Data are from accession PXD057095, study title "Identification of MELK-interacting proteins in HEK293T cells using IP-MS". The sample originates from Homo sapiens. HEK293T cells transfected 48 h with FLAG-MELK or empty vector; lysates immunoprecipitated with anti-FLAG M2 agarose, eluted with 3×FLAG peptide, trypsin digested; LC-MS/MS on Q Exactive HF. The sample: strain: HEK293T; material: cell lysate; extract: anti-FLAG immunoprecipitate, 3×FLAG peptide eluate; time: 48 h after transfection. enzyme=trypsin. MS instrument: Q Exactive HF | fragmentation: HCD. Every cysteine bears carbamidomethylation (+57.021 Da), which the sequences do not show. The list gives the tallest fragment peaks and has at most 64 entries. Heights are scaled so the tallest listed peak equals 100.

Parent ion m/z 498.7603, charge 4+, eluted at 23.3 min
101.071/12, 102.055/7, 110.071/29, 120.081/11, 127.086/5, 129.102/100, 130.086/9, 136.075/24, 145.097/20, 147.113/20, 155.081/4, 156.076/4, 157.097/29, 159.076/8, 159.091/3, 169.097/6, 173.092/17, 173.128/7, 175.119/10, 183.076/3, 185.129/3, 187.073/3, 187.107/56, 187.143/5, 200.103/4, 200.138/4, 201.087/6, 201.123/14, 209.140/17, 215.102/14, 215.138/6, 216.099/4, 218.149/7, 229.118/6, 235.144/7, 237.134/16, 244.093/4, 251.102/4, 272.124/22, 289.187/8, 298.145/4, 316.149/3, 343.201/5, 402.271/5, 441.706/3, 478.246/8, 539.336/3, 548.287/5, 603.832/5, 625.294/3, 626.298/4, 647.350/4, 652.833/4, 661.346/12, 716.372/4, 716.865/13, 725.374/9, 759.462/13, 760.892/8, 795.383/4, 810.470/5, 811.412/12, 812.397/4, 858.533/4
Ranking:
* GVDVTAQDTTGHSALHLAAK (confident)
Modifications: none | Chemical formula: C84H138N26O30 | Bond coverage: 11 of 19 | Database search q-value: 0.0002 | Species: Homo sapiens | Precursor neutral mass: 1991.012 Da | Stretches of unproven order: G1-V2, T9-H16
Ion assignments: 101.071 (imm(Q)) | 110.071 (imm(H)) | 129.102 (a2) | 130.086 (y1-17) | 145.097 (y3^2) | 147.113 (y1) | 155.081 (internal-TA-18) | 157.097 (b2) | 159.076 (internal-TG) | 173.092 (internal-TA) | 185.129 (internal-AL) | 187.107 (internal-VD-28) | 200.103 (internal-AQ) | 200.138 (y2-18) | 201.123 (y2-17) | 215.102 (internal-VD) | 216.099 (internal-QD-28) | 218.149 (y2) | 244.093 (internal-QD) | 272.124 (b3) | 289.187 (y3) | 316.149 (internal-DVT) | 402.271 (y4) | 603.832 (y12^2) | 652.833 (y13-17^2) | 661.346 (y13^2) | 716.372 (y14-18^2) | 716.865 (y14-17^2) | 725.374 (y14^2) | 760.892 (y15^2) | 811.412 (y16^2)